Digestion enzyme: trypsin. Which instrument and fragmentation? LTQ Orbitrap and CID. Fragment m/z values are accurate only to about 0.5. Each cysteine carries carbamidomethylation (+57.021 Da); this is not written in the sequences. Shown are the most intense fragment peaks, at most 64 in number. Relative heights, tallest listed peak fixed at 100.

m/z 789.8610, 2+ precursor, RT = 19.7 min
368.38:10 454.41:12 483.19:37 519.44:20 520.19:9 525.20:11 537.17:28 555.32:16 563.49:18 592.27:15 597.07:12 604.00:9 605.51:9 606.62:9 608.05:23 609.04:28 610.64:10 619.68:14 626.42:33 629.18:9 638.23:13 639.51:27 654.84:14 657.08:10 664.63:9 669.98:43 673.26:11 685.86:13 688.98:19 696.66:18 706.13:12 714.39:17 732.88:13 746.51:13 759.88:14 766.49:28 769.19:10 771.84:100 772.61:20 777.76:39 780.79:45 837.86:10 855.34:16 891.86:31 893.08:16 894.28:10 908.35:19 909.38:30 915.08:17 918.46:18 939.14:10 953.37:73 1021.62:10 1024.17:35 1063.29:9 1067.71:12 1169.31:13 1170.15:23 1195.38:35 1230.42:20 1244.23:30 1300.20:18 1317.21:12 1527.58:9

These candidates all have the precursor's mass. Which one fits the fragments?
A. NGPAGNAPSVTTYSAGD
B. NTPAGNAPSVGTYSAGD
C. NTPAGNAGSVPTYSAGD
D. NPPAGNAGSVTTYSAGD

Selected: B, NTPAGNAPSVGTYSAGD. Looking at matched b and y ions, we get 5 for A, 11 for B, 8 for C and 5 for D.

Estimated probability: 99%
Marked peaks: 669.98 = y7, 769.19 = y8 +V, 953.37 = y10 +PS, 1024.17 = y11 +A, 1195.38 = y13 +GN, 555.32 = b6, 626.42 = b7 +A, 909.38 = b10 +PSV, 1230.42 = b13 +GTY, 537.17 = b6-H2O, 608.05 = b7-H2O, 609.04 = b7-NH3, 706.13 = b8-NH3, 780.79 = p-H2O++